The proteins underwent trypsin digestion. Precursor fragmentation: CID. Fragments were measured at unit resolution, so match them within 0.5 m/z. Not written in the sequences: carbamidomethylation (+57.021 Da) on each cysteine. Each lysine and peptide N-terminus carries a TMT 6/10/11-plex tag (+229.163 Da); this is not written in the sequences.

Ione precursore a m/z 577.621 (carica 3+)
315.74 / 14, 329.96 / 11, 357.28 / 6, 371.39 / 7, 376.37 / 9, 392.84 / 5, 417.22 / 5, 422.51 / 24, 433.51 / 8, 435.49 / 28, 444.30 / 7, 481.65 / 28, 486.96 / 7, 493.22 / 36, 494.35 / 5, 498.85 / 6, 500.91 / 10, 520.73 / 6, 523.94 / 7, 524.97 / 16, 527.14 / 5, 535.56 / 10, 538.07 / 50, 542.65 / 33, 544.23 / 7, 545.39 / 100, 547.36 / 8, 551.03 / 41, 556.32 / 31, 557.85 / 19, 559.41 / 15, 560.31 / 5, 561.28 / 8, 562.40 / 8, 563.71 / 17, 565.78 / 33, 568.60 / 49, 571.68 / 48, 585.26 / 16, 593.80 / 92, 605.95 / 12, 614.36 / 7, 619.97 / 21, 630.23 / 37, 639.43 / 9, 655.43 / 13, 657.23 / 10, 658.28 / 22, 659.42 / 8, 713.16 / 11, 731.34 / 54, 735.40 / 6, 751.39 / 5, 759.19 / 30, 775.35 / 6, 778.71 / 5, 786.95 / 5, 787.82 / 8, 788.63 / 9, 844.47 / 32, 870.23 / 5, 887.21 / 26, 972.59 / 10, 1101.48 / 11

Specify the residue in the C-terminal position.
Arginine, R.

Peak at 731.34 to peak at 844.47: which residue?
A gap of 113.13 fits leucine or isoleucine (L/I), residue mass 113.08.

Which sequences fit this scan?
{"SLDWLQEHACSR": "99%"}

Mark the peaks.
545.39 b3
593.80 y9^2+
731.34 b4
571.68 p-H2O^3+
551.03 b7^2+
630.23 y5
493.22 y4
844.47 b5
759.19 y6
887.21 y7
619.97 b8^2+
315.74 y5^2+
655.43 b9^2+
1101.48 b7
500.91 y8^2+
972.59 b6
444.30 y7^2+
486.96 b6^2+
735.40 b10^2+
494.35 y4 iso1
778.71 b11^2+